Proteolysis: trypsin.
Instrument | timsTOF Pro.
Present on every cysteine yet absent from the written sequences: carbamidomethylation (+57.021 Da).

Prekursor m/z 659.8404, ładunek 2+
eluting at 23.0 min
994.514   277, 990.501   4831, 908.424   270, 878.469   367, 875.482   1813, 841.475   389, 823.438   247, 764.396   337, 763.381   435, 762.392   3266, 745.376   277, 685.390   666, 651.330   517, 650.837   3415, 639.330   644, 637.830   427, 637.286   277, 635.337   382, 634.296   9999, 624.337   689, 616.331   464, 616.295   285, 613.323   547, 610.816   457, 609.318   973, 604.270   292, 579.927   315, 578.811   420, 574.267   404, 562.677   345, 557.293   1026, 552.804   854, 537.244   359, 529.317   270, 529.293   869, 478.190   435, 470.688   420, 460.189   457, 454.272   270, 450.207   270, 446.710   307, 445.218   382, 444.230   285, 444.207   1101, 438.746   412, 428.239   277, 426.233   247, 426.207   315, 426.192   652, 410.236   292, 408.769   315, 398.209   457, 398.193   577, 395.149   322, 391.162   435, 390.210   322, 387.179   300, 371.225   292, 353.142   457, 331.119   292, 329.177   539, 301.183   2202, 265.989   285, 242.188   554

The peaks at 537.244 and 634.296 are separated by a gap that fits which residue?
They sit 97.052 apart, and that matches proline (P) (residue mass 97.053).

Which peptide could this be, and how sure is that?
TGGLDIKPSSGMR
Certainty: 99%

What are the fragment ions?
450.207: y4, 537.244: y5, 634.296: y6, 762.392: y7, 875.482: y8, 990.501: y9, 609.318: y12²⁺, 329.177: b4, 444.207: b5, 557.293: b6, 685.390: b7, 426.233: b9-H2O²⁺, 529.293: a6, 650.837: p-H2O²⁺, 651.330: p-NH3²⁺, 242.188: internal-IK, 460.189: internal-PSSGM

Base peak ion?
Assignment for m/z 634.296: y6, i.e. the last 6 residues (PSSGMR), charge 1+.

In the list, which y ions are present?
y4, y5, y6, y7, y8, y9 and y12.

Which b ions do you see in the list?
b4, b5, b6 and b7.